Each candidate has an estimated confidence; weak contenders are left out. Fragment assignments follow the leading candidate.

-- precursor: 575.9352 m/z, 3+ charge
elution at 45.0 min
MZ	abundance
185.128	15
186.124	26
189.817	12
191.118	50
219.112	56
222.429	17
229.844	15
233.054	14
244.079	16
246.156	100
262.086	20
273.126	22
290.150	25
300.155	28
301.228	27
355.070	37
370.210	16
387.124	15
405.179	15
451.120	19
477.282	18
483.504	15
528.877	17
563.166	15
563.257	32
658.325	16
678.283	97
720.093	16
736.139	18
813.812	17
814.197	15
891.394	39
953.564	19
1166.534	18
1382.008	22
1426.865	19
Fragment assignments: 246.156 is y2, 563.257 is y4, 678.283 is y5, 891.394 is y7, 219.112 is b2, 290.150 is b3, 273.126 is y4-H2O 2+, 191.118 is a2, 185.128 is internal AL, 262.086 is internal M[+15.9949]N, 300.155 is internal ALD
Candidates, best first: {"FAALDAVM[+15.9949]NVDW[+15.9949]DAR": "about even"}

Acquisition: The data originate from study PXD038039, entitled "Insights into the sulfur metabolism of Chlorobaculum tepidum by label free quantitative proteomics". Derived from Chlorobaculum tepidum TLS. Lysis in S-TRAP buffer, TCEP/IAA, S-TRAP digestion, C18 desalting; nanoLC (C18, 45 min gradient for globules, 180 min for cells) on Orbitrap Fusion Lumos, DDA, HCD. Experimental condition: material: extracellular sulfur globules; time: 20 hours post incubation. Proteins were digested with trypsin. Fragmentation: HCD.